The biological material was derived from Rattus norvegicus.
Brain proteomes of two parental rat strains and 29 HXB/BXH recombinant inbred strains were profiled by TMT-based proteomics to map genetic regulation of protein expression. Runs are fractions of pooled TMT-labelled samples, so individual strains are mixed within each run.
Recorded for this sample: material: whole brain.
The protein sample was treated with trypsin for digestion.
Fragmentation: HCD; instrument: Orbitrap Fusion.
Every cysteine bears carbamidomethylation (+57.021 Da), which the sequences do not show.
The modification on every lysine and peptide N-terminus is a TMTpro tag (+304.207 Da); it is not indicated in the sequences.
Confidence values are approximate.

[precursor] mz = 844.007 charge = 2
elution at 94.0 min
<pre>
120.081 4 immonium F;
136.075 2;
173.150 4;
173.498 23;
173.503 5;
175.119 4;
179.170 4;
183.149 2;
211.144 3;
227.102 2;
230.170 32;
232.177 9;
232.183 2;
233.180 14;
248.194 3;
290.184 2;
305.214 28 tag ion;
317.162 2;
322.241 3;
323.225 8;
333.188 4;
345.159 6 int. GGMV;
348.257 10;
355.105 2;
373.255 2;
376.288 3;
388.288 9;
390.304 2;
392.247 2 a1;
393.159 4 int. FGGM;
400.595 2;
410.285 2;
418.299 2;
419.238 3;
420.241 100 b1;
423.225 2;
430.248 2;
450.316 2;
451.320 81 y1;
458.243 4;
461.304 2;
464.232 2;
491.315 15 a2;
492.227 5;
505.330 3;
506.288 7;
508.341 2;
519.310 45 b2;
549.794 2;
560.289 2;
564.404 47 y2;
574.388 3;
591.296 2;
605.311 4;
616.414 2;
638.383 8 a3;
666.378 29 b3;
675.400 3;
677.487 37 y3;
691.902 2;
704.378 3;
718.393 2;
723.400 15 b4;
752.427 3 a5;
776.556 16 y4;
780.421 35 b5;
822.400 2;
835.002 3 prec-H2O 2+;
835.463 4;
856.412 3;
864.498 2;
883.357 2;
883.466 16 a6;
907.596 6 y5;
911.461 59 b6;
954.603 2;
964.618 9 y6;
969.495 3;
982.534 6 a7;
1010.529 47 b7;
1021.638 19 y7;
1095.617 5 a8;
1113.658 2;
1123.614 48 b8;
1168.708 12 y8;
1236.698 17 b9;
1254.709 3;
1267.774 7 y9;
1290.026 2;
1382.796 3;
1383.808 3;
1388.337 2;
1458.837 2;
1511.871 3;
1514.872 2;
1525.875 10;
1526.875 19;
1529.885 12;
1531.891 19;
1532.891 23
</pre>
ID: DVFGGMVLLK (0.99)
Molecular formula: C66[13C]14H133N13[15N]4O19S
Theoretical neutral mass: 1686.0035 Da
Intensity explained: 68%
Backbone bonds with an ion: 9 of 9
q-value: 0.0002
From protein: Arachidonate--CoA ligase (Slc27a4, A6JTS4)
Location: 52-61
Precursor neutral mass: 1685.999 Da
Stretches of unproven order: none